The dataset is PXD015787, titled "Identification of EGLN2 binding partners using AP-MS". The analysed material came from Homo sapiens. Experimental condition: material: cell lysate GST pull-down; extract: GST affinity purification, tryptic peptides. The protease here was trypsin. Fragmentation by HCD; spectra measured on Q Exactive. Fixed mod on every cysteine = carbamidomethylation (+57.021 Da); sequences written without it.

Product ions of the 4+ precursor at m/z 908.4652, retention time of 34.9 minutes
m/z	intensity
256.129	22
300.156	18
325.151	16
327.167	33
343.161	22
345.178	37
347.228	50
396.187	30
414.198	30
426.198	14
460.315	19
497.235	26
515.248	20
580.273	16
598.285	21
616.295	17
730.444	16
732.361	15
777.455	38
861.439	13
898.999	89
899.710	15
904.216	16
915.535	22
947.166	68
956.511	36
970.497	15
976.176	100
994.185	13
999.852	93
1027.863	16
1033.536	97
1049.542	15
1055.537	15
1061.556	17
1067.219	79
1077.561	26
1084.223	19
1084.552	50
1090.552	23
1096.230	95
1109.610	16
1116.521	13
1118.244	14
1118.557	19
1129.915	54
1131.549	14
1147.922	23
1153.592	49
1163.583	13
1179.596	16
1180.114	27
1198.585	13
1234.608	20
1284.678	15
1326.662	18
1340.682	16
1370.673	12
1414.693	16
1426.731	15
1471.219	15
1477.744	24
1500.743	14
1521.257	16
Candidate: ATATSTTASPLRDGFGGQDGGELRPLQSEGAAALVTK (prob. 0.90)
Elemental formula: C153H252N46O56 | Calculated mass: 3629.8285 Da | Explained intensity: 61%
Assigned peaks:
256.129	22	internal ASP
300.156	18	internal GEL
325.151	16	?
327.167	33	b4-H2O
343.161	22	?
345.178	37	b4
347.228	50	y3
396.187	30	?
414.198	30	b5-H2O
426.198	14	?
460.315	19	y4
497.235	26	?
515.248	20	b6-H2O
580.273	16	?
598.285	21	?
616.295	17	b7-H2O
730.444	16	y8
732.361	15	?
777.455	38	y15++
861.439	13	?
898.999	89	y18++
899.710	15	?
904.216	16	p-NH3++++
915.535	22	?
947.166	68	y28+++
956.511	36	y19++
970.497	15	?
976.176	100	y29+++
994.185	13	?
999.852	93	y30+++
1027.863	16	?
1033.536	97	y31+++
1049.542	15	?
1055.537	15	?
1061.556	17	?
1067.219	79	y32+++
1077.561	26	y22++
1084.223	19	?
1084.552	50	?
1090.552	23	?
1096.230	95	y33+++
1109.610	16	?
1116.521	13	?
1118.244	14	?
1118.557	19	?
1129.915	54	y34+++
1131.549	14	?
1147.922	23	?
1153.592	49	y35+++
1163.583	13	?
1179.596	16	?
1180.114	27	?
1198.585	13	?
1234.608	20	?
1284.678	15	?
1326.662	18	?
1340.682	16	?
1370.673	12	?
1414.693	16	?
1426.731	15	?
1471.219	15	?
1477.744	24	b15
1500.743	14	?
1521.257	16	?